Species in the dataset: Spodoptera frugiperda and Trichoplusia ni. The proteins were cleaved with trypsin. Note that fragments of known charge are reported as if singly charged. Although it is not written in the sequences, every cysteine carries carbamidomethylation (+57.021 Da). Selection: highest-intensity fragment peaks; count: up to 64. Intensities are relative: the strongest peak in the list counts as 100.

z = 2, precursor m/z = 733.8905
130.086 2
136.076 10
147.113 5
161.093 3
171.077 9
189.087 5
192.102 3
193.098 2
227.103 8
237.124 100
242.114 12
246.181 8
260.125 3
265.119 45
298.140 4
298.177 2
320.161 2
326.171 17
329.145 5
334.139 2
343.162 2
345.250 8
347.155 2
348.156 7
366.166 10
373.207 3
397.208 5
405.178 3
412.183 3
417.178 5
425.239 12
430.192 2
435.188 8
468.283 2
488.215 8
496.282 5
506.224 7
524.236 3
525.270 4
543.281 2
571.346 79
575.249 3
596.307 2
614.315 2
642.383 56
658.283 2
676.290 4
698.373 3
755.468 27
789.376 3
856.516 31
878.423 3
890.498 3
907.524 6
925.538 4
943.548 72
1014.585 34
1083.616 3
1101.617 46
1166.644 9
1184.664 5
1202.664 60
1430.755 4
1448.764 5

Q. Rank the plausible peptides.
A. TYTSASTIAPEVVK (firm)

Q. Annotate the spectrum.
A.
130.086 y1-NH3
136.076 Y immonium
147.113 y1
161.093 internal TS-CO
171.077 internal TS-H2O
189.087 internal TS
227.103 internal PE
237.124 a2
242.114 internal TSA-H2O
246.181 y2
260.125 internal TSA
265.119 b2
298.140 internal APE
326.171 internal PEV
345.250 y3
347.155 internal TSAS
348.156 b3-H2O
366.166 b3
373.207 internal ASTI
397.208 internal APEV
425.239 internal PEVV
435.188 b4-H2O
506.224 b5-H2O
524.236 b5
571.346 y5
642.383 y6
755.468 y7
856.516 y8
878.423 b9-H2O
925.538 y9-H2O
943.548 y9
1014.585 y10
1083.616 y11-H2O
1101.617 y11
1184.664 y12-H2O
1202.664 y12